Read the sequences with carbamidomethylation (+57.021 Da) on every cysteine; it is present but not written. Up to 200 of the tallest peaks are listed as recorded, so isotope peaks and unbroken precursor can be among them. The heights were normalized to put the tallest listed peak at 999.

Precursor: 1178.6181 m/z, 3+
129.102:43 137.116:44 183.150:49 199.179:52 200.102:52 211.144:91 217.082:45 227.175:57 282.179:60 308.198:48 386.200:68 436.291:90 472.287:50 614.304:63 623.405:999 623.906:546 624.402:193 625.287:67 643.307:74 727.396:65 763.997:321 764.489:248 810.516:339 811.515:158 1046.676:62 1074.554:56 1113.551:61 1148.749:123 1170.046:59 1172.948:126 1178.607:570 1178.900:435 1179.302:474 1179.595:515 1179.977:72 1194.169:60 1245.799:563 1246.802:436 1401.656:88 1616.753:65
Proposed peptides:
#1 ILSSMGNDDKSSIAGSEDAEPLAPPIKPIKPVTR, probability 60%
Precursor neutral mass: 3532.832 Da
Fragment matches:
183.150  PL-CO internal
199.179  a2
211.144  PL internal
217.082  SE internal
227.175  b2
282.179  PLA internal
308.198  PPI internal
436.291  PPIK internal
472.287  y4
623.405  y11²⁺
623.906  y11²⁺ isotope
624.402  y11²⁺ 2nd isotope
763.997  y14²⁺
810.516  y7
811.515  y7 isotope
1148.749  y10
1172.948  precursor-NH3³⁺
1245.799  y11
1246.802  y11 isotope
1401.656  b14-H2O

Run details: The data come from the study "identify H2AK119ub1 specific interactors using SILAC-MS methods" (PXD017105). The analysed material came from Homo sapiens. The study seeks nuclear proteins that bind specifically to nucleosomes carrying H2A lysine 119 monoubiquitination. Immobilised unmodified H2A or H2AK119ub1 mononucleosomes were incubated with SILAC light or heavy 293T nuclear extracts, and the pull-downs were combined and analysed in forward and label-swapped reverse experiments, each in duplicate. The sample: strain: HEK293T; material: nuclear extract pull-down; extract: mononucleosome pull-down, in-gel digest; bait: H2AK119ub1 mononucleosome and unmodified H2A mononucleosome mixed. The protein sample was treated with trypsin for digestion. Tandem mass spectra were obtained on Q Exactive by means of HCD fragmentation.